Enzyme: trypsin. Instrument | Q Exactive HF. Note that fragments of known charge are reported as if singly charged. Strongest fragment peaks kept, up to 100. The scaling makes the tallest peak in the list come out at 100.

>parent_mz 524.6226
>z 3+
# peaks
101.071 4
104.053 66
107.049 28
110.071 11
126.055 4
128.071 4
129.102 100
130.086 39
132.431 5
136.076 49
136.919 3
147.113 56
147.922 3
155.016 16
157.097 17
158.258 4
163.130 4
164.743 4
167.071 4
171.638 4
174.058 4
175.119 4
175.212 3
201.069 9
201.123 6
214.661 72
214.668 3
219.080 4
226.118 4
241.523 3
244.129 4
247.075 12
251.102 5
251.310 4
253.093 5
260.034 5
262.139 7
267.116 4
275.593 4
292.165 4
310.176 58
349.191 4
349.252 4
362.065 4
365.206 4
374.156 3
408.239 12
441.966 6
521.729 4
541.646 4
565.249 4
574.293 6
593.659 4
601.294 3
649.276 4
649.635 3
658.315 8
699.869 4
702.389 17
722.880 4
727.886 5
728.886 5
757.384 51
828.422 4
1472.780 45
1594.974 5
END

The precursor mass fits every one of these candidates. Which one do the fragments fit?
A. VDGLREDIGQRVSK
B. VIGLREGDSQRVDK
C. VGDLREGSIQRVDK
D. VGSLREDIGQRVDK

VGSLREDIGQRVDK, labeled D. Match counts for b and y ions: 2 for A, 3 for B, 4 for C and 8 for D.

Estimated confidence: 0.99
Assigned peaks: 101.071: immonium Q, 129.102: a2, 130.086: y1-NH3, 147.113: y1, 157.097: b2, 201.123: internal-SL, 226.118: b3-H2O, 244.129: b3, 262.139: y2, 408.239: y7++, 699.869: y12-NH3++, 702.389: y6, 727.886: y13-H2O++, 757.384: b7, 1472.780: y13